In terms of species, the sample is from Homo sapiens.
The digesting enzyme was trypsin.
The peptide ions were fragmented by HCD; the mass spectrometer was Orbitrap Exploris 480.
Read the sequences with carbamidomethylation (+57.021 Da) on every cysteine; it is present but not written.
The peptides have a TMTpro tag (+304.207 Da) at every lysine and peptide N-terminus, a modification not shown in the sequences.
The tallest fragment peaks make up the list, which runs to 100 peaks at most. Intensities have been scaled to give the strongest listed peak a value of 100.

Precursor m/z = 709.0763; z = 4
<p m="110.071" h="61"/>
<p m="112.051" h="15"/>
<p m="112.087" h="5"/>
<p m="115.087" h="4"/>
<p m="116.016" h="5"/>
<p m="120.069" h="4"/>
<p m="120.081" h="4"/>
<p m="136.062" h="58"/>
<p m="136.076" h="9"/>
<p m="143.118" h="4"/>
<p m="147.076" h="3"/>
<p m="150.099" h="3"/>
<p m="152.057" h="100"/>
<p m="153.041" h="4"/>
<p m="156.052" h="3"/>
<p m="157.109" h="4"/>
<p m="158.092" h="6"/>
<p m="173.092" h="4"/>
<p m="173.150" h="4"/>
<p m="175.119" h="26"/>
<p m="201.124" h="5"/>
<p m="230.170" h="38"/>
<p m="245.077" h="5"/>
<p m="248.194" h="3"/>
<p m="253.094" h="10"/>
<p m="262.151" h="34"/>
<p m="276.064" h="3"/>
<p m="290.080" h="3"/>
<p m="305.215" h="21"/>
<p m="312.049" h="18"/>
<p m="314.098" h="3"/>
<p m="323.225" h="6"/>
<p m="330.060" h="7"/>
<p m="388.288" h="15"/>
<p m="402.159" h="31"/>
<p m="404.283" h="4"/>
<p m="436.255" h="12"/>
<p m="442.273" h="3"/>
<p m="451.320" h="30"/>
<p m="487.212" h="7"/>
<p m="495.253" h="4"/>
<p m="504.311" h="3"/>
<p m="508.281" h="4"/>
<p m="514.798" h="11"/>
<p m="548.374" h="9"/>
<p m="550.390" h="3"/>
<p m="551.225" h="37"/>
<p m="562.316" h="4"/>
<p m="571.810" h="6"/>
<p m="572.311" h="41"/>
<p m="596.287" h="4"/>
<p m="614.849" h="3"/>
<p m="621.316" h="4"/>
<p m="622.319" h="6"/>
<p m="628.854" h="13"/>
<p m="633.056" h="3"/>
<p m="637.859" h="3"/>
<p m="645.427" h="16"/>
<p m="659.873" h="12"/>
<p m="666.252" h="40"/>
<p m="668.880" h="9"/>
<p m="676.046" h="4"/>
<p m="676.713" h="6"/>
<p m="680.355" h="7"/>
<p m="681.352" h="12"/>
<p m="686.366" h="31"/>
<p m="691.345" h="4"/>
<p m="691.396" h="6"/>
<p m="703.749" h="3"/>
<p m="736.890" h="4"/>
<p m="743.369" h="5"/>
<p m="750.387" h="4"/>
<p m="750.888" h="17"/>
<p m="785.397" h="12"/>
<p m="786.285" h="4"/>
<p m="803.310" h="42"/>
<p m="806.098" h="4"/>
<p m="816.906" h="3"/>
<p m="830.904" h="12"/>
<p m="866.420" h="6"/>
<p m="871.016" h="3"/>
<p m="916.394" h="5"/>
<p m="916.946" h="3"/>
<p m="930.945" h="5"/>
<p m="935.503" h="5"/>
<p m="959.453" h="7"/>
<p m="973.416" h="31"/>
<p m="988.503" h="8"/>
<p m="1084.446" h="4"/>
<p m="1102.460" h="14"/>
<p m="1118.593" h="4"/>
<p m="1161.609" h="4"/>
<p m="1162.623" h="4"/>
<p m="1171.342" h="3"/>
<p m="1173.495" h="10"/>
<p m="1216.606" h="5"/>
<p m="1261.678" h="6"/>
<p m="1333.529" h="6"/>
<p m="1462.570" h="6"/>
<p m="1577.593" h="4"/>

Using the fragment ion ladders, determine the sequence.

For precursor m/z 709.0763 and charge 4+: neutral mass 2832.276 Da.

y-ion series, C-terminus onward, starting at 19.018 (water plus a proton):
y1 175.119: +156.101 = R
y2 262.151: +87.032 = S
y4 551.225: +289.074 = a gap that could be C(+57.02) + E
y5 666.252: +115.027 = D
y6 803.310: +137.058 = H
y7 916.394: +113.084 = L/I
y8 973.416: +57.022 = G
y9 1102.460: +129.044 = E
y10 1173.495: +71.035 = A
y11 1333.529: +160.034 = C(+57.02)
y12 1462.570: +129.041 = E
y13 1577.593: +115.023 = D
Gap between the last y ion and the whole peptide (MH+): 1255.69 = a gap of unknown composition

The b ions, taken from the N-terminus, build up from a proton (1.007):
b1 436.255: +435.248 = M with the terminal +304.21
b2 596.287: +160.032 = C(+57.02)

Between the cleavages of b 596.287 and y 1577.593, by the precursor mass: 660.41 = a gap of unknown composition

These steps get as far as MC(660.41 Da)DECAEGLHD(289.074 Da)SR, leaving the gaps open. Leu and Ile weigh the same, so both are written L.

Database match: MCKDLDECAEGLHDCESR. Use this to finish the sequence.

660.41 = K(tmtpro)DL (calculated 660.413)
289.074 = C(cam)E (calculated 289.073)
Calculated mass 2832.280 Da; observed 2832.276 Da.

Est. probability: 0.99
Peak assignments: 110.071 (immonium H); 803.310 (y(6)); 572.311 (b(4)++); 666.252 (y(5)); 551.225 (y(4)); 262.151 (y(2)); 402.159 (y(6)++); 973.416 (y(8)); 686.366 (b(6)++); 175.119 (y(1)); 305.215 (intact tag); 750.888 (b(7)++); 1102.460 (y(9)); 628.854 (b(5)++); 436.255 (b(1)); 830.904 (b(8)++); 514.798 (b(3)++); 1173.495 (y(10)); 253.094 (HD internal); 487.212 (y(8)++); 959.453 (b(11)++); 866.420 (b(9)++); 1462.570 (y(12)); 1333.529 (y(11)); 158.092 (y(1)-NH3); 930.945 (b(10)++); 112.087 (immonium R-NH3); 916.394 (y(7)); 245.077 (DE internal); 1577.593 (y(13)); 1084.446 (y(9)-H2O); 157.109 (y(1)-H2O); 786.285 (y(6)-NH3); 596.287 (b(2)); 290.080 (EC internal); 276.064 (DC internal)